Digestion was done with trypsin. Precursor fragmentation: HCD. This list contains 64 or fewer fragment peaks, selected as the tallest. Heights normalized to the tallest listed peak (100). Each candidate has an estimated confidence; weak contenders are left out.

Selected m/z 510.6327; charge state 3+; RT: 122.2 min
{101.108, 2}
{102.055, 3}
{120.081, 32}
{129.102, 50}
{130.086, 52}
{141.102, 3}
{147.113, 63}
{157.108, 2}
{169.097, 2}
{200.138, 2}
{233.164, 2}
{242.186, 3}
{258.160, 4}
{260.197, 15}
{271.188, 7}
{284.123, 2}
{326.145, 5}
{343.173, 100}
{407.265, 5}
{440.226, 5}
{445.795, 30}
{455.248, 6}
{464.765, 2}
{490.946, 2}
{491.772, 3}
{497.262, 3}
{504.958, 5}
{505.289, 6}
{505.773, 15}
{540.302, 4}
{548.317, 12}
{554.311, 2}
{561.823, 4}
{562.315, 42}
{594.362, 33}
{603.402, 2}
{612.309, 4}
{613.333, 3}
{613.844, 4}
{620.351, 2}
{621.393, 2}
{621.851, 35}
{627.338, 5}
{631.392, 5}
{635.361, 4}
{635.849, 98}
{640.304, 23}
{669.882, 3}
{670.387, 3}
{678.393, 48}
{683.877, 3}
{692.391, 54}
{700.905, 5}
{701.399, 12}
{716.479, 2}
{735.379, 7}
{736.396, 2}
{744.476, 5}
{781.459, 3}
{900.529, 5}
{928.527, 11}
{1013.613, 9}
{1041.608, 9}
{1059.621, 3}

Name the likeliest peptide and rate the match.
1. RADPAELRTIFLK (prob. 99%)

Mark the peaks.
imm. K	101.108
imm. E	102.055
imm. F	120.081
y1-H2O	129.102
y1-NH3	130.086
internal-PA-CO	141.102
y1	147.113
internal-PA	169.097
y2-H2O	242.186
y2	260.197
internal-ADP	284.123
b3-NH3	326.145
b3	343.173
y3	407.265
b4	440.226
y7^2	445.795
b8^2	455.248
b9-NH3^2	497.262
precursor-NH3^3	504.958
precursor-NH3^3 13C	505.289
b9^2	505.773
b10^2	562.315
y10^2	594.362
a6	612.309
y5	621.393
b11-NH3^2	627.338
b11^2	635.849
b6	640.304
y12-H2O^2	678.393
b12-NH3^2	683.877
b12^2	692.391
b7-H2O	735.379

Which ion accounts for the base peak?
m/z 343.173 is assigned as b3, that is, the first 3 residues (RAD), charge 1+.

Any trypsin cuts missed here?
2: after R1 and R8.

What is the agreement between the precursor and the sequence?
m/z (calc) = 510.6315; error = +2.4 ppm.